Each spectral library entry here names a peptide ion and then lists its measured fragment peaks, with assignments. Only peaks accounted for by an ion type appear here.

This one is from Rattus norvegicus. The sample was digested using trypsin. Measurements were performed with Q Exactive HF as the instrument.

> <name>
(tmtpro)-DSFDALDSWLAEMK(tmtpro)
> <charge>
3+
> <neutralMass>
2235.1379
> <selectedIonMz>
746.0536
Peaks
- mz=120.0807; intensity=4.2; label=imm(F)
- mz=157.1335; intensity=3.2; label=internal AL-CO
- mz=159.0916; intensity=95.5; label=imm(W)
- mz=173.0920; intensity=1.4; label=internal AE-CO
- mz=185.1283; intensity=4.6; label=internal AL
- mz=201.0869; intensity=2.3; label=internal AE
- mz=203.0661; intensity=2.3; label=internal DS
- mz=229.1181; intensity=3.6; label=internal LD
- mz=246.1236; intensity=4.1; label=internal SW-CO
- mz=272.1757; intensity=3.0; label=internal WL-CO
- mz=274.1185; intensity=4.2; label=internal SW
- mz=300.1552; intensity=4.5; label=internal DAL
- mz=300.1705; intensity=2.2; label=internal WL
- mz=305.2142; intensity=4.9; label=intact tag
- mz=314.1705; intensity=1.6; label=internal LAE
- mz=415.1818; intensity=1.7; label=internal DALD
- mz=420.2412; intensity=5.9; label=b1
- mz=451.3197; intensity=44.8; label=y1
- mz=507.2732; intensity=5.7; label=b2
- mz=582.3600; intensity=41.2; label=y2
- mz=626.3474; intensity=1.4; label=a3
- mz=636.3309; intensity=1.8; label=b3-H2O
- mz=654.3417; intensity=11.0; label=b3
- mz=693.3922; intensity=6.5; label=y3-H2O
- mz=711.4028; intensity=34.5; label=y3
- mz=751.3578; intensity=2.0; label=b4-H2O
- mz=764.4300; intensity=2.8; label=y4-H2O
- mz=769.3684; intensity=62.0; label=b4
- mz=782.4395; intensity=60.4; label=y4
- mz=812.4106; intensity=2.3; label=a5
- mz=822.3947; intensity=2.3; label=b5-H2O
- mz=840.4052; intensity=100.0; label=b5
- mz=895.5234; intensity=17.0; label=y5
- mz=925.4948; intensity=3.2; label=a6
- mz=935.4780; intensity=2.1; label=b6-H2O
- mz=953.4895; intensity=31.6; label=b6
- mz=1050.5063; intensity=2.2; label=b7-H2O
- mz=1068.5168; intensity=40.7; label=b7
- mz=1081.6042; intensity=1.6; label=y6
- mz=1127.5540; intensity=5.2; label=a8
- mz=1137.5383; intensity=61.8; label=b8-H2O
- mz=1155.5485; intensity=60.9; label=b8
- mz=1313.6346; intensity=4.7; label=a9
- mz=1323.6173; intensity=20.4; label=b9-H2O
- mz=1341.6285; intensity=4.0; label=b9
- mz=1436.7003; intensity=1.4; label=b10-H2O
Confidence: confident

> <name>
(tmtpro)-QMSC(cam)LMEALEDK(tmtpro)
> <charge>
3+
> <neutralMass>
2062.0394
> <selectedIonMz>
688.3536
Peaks
- mz=201.0869; intensity=3.3; label=internal EA
- mz=215.1389; intensity=4.0; label=internal LE-CO
- mz=243.1339; intensity=4.9; label=internal LE
- mz=261.0903; intensity=14.9; label=internal ME
- mz=305.2144; intensity=9.3; label=intact tag
- mz=332.1274; intensity=4.2; label=internal MEA
- mz=433.2728; intensity=20.8; label=b1
- mz=451.3199; intensity=37.0; label=y1
- mz=564.3127; intensity=16.3; label=b2
- mz=566.3467; intensity=49.5; label=y2
- mz=633.3348; intensity=16.6; label=b3-H2O
- mz=651.3453; intensity=17.5; label=b3
- mz=677.3788; intensity=10.7; label=y3-H2O
- mz=695.3896; intensity=56.8; label=y3
- mz=783.3818; intensity=9.3; label=a4
- mz=793.3646; intensity=23.3; label=b4-H2O
- mz=808.4731; intensity=23.6; label=y4
- mz=811.3757; intensity=87.2; label=b4
- mz=879.5109; intensity=12.7; label=y5
- mz=896.4653; intensity=11.1; label=a5
- mz=924.4596; intensity=100.0; label=b5
- mz=1008.5538; intensity=6.8; label=y6
- mz=1055.4999; intensity=20.5; label=b6
- mz=1156.5466; intensity=3.0; label=a7
- mz=1184.5428; intensity=15.1; label=b7
- mz=1255.5797; intensity=9.1; label=b8
Confidence: confident

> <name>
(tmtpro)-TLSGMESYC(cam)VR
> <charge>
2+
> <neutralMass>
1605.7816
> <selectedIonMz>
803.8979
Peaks
- mz=136.0756; intensity=3.7; label=imm(Y)
- mz=158.0923; intensity=1.2; label=y1-NH3
- mz=175.1188; intensity=7.9; label=y1
- mz=257.1608; intensity=1.1; label=y2-NH3
- mz=274.1876; intensity=1.3; label=y2
- mz=305.2144; intensity=3.2; label=intact tag
- mz=378.2673; intensity=1.1; label=a1
- mz=406.2619; intensity=5.5; label=b1
- mz=417.1914; intensity=2.5; label=y3-NH3
- mz=519.3460; intensity=2.7; label=b2
- mz=597.2816; intensity=1.3; label=y4
- mz=606.3781; intensity=2.3; label=b3
- mz=663.3998; intensity=3.6; label=b4
- mz=684.3134; intensity=9.6; label=y5
- mz=813.3549; intensity=1.4; label=y6
- mz=923.4827; intensity=5.3; label=b6
- mz=944.3972; intensity=1.2; label=y7
- mz=992.5046; intensity=3.0; label=b7-H2O
- mz=1001.4180; intensity=5.0; label=y8
- mz=1010.5144; intensity=5.7; label=b7
- mz=1088.4502; intensity=8.7; label=y9
- mz=1145.5817; intensity=1.2; label=a8
- mz=1155.5673; intensity=1.6; label=b8-H2O
- mz=1173.5782; intensity=2.4; label=b8
- mz=1201.5341; intensity=9.0; label=y10
- mz=1333.6086; intensity=2.2; label=b9
- mz=1606.7877; intensity=100.0; label=precursor
Confidence: confident

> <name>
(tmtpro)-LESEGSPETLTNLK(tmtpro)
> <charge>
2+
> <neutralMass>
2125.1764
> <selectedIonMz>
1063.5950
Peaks
- mz=305.2141; intensity=24.0; label=intact tag
- mz=310.1395; intensity=3.9; label=internal PET-H2O
- mz=328.1499; intensity=4.0; label=internal PET
- mz=390.3032; intensity=15.7; label=a1
- mz=418.2980; intensity=44.0; label=b1
- mz=451.3194; intensity=70.4; label=y1
- mz=519.3452; intensity=5.5; label=a2
- mz=547.3408; intensity=42.4; label=b2
- mz=564.4034; intensity=33.3; label=y2
- mz=634.3724; intensity=20.9; label=b3
- mz=661.4201; intensity=3.9; label=y3-NH3
- mz=678.4467; intensity=41.1; label=y3
- mz=735.4192; intensity=10.4; label=a4
- mz=745.4045; intensity=4.6; label=b4-H2O
- mz=763.4150; intensity=45.1; label=b4
- mz=779.4940; intensity=55.9; label=y4
- mz=820.4365; intensity=30.6; label=b5
- mz=879.4736; intensity=23.8; label=a6
- mz=889.4581; intensity=15.6; label=b6-H2O
- mz=892.5778; intensity=22.7; label=y5
- mz=907.4682; intensity=100.0; label=b6
- mz=993.6257; intensity=26.4; label=y6
- mz=1105.5670; intensity=5.0; label=a8
- mz=1133.5632; intensity=28.5; label=b8
- mz=1201.7043; intensity=8.9; label=y8-H2O
- mz=1216.6012; intensity=10.6; label=b9-H2O
- mz=1219.7212; intensity=75.7; label=y8
- mz=1234.6121; intensity=26.2; label=b9
- mz=1306.7531; intensity=10.5; label=y9
- mz=1319.7003; intensity=4.2; label=a10
- mz=1329.6849; intensity=11.0; label=b10-H2O
- mz=1347.6947; intensity=21.4; label=b10
- mz=1363.7754; intensity=24.1; label=y10
- mz=1430.7333; intensity=5.1; label=b11-H2O
- mz=1448.7434; intensity=12.9; label=b11
- mz=1492.8180; intensity=6.6; label=y11
- mz=1544.7764; intensity=4.0; label=b12-H2O
- mz=1562.7861; intensity=18.8; label=b12
- mz=1579.8492; intensity=13.3; label=y12
- mz=1675.8695; intensity=17.8; label=b13
- mz=1708.8911; intensity=9.4; label=y13
Confidence: confident